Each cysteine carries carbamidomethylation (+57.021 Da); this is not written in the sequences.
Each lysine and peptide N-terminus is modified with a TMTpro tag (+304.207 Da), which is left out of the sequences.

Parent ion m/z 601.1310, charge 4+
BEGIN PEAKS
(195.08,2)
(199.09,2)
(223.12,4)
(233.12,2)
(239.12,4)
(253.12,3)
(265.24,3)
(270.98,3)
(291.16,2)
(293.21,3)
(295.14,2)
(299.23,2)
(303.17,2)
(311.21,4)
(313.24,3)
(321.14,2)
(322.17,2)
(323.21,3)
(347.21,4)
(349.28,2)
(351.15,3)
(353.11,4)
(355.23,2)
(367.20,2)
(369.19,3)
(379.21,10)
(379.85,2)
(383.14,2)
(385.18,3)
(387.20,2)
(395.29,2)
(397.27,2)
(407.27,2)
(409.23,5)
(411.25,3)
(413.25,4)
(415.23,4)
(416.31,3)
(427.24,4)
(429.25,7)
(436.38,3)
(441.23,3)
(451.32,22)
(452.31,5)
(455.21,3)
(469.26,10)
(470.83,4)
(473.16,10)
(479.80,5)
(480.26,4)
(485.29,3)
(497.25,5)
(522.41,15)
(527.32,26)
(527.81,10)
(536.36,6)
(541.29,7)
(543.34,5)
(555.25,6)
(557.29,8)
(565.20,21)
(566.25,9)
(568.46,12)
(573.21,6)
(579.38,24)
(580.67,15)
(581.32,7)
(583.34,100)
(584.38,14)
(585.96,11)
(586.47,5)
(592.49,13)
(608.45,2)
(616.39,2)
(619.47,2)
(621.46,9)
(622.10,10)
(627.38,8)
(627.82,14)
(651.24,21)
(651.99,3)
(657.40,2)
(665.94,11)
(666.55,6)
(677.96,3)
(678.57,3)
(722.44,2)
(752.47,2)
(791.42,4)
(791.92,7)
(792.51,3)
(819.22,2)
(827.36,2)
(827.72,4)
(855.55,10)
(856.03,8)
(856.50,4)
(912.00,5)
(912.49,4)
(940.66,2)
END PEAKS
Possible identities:
- TAPLAVTIVALNLAGIGAK (fairly confident, 90%)
Modifications: only the fixed ones
Intensity explained: 16%
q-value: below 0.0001
Precursor neutral mass: 2400.495 Da
What each peak is: 451.32 = y1, 522.41 = y2, 579.38 = y3, 665.94 = y11++, 585.96 = b9++, 621.46 = b10++, 855.55 = b15++, 452.31 = y1 iso1

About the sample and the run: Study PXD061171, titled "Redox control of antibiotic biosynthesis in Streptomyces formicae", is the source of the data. The material is from Streptomyces formicae. The sample: material: whole-cell biomass; medium: SFM agar; time: 5 days growth. Digested with trypsin. Spectra from Orbitrap Eclipse, fragmentation method CID. Low-resolution MS/MS; allow 0.5 m/z on fragment masses.